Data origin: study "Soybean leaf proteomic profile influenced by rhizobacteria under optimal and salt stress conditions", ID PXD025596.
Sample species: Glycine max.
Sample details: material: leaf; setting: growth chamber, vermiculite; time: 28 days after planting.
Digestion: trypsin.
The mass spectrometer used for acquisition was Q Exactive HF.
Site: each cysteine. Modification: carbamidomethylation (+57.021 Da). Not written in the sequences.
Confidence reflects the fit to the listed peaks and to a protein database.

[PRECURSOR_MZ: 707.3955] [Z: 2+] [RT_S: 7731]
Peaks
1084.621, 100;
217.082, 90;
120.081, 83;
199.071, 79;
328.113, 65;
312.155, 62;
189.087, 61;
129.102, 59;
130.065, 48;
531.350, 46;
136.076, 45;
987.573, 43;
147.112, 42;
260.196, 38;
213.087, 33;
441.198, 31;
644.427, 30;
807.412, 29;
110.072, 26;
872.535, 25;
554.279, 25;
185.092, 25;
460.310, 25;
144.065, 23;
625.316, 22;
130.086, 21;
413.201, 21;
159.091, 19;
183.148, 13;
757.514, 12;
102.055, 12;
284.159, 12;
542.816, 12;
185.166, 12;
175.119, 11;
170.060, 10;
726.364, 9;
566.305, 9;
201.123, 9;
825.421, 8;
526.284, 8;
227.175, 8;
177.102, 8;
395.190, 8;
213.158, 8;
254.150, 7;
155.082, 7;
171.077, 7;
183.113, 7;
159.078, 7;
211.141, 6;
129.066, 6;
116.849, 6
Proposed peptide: DTLPDDLLATVLK - 99%
PTMs: none
Theoretical neutral mass: 1412.7763 Da
Precursor mass error: +0.1 ppm
Backbone bonds with an ion: 10 of 12
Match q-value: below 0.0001
Order not fixed by the main ion series: D1-T2, T10-V11
Fragment ions: y1+ = 147.112, y2+ = 260.196, y4+ = 460.310, y5+ = 531.350, y6+ = 644.427, y7+ = 757.514, y8+ = 872.535, y9+ = 987.573, y10+ = 1084.621, y10++ = 542.816, b2+ = 217.082, y1-H2O+ = 129.102, y1-NH3+ = 130.086, b2-H2O+ = 199.071, b3-H2O+ = 312.155, a2+ = 189.087, internal TV-H2O = 183.113, internal PD-CO = 185.092, internal VL-CO = 185.166, internal TV = 201.123, internal PD = 213.087, internal VL = 213.158, internal LL = 227.175, internal PDD = 328.113, internal LPDD = 441.198, internal PDDLL = 554.279, internal PDDLLA = 625.316